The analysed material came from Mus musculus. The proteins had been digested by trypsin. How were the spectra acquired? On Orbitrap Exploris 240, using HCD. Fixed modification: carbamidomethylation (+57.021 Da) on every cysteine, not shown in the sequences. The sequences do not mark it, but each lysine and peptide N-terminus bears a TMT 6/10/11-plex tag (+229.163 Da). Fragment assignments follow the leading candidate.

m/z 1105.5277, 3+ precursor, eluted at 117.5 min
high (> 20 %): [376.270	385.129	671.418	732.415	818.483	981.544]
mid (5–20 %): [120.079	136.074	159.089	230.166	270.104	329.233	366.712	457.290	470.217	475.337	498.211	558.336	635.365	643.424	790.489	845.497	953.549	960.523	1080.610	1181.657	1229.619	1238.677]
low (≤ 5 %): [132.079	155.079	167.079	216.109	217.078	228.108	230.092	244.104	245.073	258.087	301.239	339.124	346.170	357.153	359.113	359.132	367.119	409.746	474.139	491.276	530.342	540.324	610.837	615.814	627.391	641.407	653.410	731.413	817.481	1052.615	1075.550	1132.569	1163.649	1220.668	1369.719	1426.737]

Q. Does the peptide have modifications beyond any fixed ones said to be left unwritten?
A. No.

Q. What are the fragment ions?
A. {"y1": 376.270, "y2": 475.337, "y3": 635.365, "y4": 732.415, "y4^2": 366.712, "y5": 845.497, "y6": 960.523, "y7": 1075.550, "y8": 1132.569, "y9": 1229.619, "b1": 329.233, "b2": 457.290, "b3": 558.336, "b4": 671.418, "b5": 818.483, "b6": 981.544, "b7": 1080.610, "b8": 1181.657, "b9": 1238.677, "b10": 1369.719, "b11": 1426.737, "b3-H2O": 540.324, "b4-H2O": 653.410, "b8-H2O": 1163.649, "b9-H2O": 1220.668, "a1": 301.239, "a3": 530.342, "a4": 643.424, "a5": 790.489, "a6": 953.549, "a7": 1052.615, "PG internal": 155.079, "GW-CO internal": 216.109, "DE-CO internal": 217.078, "PC-CO internal": 230.092, "GW internal": 244.104, "DE internal": 245.073, "PC internal": 258.087, "DPG internal": 270.104, "PCV internal": 357.153, "DEN internal": 359.113, "GWD internal": 359.132, "DPGD internal": 385.129, "DEND internal": 474.139, "PGDDL internal": 498.211, "imm F": 120.079, "imm Y": 136.074, "imm W": 159.089, "whole tag": 230.166}

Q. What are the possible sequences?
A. VQTLFYVTGMGWDENDPGDDLPCVK (high, 99%)

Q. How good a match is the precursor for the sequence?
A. Calculated m/z 1105.5420 implies an error of -12.9 ppm.

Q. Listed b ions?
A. b1, b2, b3, b4, b5, b6, b7, b8, b9, b10 and b11.